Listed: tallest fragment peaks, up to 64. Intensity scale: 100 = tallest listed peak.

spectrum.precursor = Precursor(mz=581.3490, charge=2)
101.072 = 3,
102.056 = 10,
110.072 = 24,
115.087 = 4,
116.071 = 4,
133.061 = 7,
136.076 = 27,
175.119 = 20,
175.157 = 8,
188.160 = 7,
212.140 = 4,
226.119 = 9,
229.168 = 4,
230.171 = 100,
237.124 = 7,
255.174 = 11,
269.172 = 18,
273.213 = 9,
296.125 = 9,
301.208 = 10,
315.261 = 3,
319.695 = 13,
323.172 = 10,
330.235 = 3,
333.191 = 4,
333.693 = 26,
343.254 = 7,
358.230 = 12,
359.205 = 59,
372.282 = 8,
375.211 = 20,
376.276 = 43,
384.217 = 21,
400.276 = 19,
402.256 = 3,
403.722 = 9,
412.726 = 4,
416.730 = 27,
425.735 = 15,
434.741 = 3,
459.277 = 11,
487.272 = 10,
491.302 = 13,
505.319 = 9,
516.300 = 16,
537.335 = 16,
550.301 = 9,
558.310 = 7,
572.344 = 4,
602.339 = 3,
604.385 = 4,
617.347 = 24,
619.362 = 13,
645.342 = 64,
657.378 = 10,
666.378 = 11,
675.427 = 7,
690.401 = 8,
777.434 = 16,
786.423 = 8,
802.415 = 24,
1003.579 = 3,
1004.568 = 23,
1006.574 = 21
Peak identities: y1 at 376.276; y2 at 505.319; y3 at 604.385; y4 at 675.427; b1 at 301.208; b2 at 358.230; b3 at 487.272; b4 at 558.310; b5 at 657.378; b6 at 786.423; a1 at 273.213; a2 at 330.235; a3 at 459.277; prec-H2O^2 at 572.344; imm(E) at 102.056; whole tag at 230.171
ID: [TMT6plex]-AGEAVEK[TMT6plex]
Assignment confidence: high, 99%
PTMs: a TMT 6/10/11-plex tag on the N-terminus and a TMT 6/10/11-plex tag on K7
Elemental formula: C45[13C]8H90N10[15N]2O16
Error: +2.4 ppm
Intensity explained: 28%
Backbone bonds with an ion: 6 of 6
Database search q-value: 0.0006
Residues whose order the peaks leave open: none

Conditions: Digested with trypsin. Peptides were fragmented with HCD and the spectra were recorded on Q Exactive.